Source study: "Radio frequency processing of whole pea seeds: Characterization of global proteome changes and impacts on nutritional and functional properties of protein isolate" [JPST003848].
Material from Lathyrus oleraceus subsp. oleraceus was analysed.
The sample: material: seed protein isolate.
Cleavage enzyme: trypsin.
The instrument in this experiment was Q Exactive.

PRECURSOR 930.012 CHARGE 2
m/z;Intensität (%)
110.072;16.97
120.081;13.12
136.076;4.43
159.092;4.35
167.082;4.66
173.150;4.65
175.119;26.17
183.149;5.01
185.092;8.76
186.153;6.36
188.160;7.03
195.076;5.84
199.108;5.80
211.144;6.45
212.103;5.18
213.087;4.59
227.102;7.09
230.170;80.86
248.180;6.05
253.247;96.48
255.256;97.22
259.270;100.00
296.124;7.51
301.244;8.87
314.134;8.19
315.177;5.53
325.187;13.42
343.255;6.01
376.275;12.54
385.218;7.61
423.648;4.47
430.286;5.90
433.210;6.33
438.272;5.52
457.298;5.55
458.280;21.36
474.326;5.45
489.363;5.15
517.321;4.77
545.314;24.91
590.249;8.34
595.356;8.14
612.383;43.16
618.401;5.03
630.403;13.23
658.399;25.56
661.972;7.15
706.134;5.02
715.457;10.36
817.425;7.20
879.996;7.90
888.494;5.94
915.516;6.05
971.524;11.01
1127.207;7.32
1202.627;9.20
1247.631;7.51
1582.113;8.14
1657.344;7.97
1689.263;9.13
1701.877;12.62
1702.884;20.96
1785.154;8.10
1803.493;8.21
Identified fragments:
immonium F: 120.081
y1: 175.119
cleaved tag: 230.170
int. PSE-H2O: 296.124
int. PSE: 314.134
int. PIN: 325.187
y3-NH3: 385.218
a1: 430.286
int. PINL: 438.272
b1: 458.280
a2: 517.321
b2: 545.314
int. PSEFE: 590.249
y5-NH3: 595.356
y5: 612.383
a3: 630.403
b3: 658.399
y7: 888.494
b6: 971.524
b8: 1247.631
Match: (tmt)-K(succ)SLPSEFEPINLR
Estimated confidence: 90%
Mods: a TMT 6/10/11-plex tag on the N-terminus and succinylation on K1 | Explained intensity: 36%